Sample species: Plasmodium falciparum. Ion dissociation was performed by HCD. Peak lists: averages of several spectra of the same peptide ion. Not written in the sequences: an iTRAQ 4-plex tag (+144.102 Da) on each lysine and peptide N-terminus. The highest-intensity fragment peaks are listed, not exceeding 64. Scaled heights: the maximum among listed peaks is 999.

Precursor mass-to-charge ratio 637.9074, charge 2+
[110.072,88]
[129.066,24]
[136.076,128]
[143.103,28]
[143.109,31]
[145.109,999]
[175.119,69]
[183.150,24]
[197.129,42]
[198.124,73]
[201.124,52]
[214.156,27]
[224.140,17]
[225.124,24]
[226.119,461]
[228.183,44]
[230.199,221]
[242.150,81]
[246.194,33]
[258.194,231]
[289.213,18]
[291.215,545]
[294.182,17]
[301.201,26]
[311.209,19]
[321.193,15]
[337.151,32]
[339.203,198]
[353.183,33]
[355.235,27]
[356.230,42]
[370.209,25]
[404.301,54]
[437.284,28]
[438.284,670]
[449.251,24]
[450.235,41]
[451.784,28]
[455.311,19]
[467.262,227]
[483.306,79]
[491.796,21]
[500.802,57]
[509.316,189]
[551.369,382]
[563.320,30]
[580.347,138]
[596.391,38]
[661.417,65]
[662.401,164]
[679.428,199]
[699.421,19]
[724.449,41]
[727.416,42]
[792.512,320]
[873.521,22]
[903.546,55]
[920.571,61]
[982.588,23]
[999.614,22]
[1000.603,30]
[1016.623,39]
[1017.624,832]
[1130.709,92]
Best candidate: IPQLQIFK (confidence 0.99)
Theoretical neutral mass: 1273.8002 Da | Bonds covered: 7 of 7 | Residues the ladder does not order: none
Marked peaks: 145.109 intact tag; 198.124 internal PQ-CO; 214.156 internal QL-CO; 226.119 internal PQ; 230.199 a1; 242.150 internal QL; 258.194 b1; 291.215 y1; 339.203 internal PQL; 355.235 internal LQI; 370.209 internal QLQ; 438.284 y2; 455.311 a3; 467.262 internal PQLQ; 483.306 b3; 500.802 y7-NH3(2+); 509.316 y7(2+); 551.369 y3; 580.347 internal PQLQI; 596.391 b4; 661.417 y4-H2O; 662.401 y4-NH3; 679.428 y4; 724.449 b5; 727.416 internal PQLQIF; 792.512 y5; 903.546 y6-NH3; 920.571 y6; 1000.603 y7-NH3; 1017.624 y7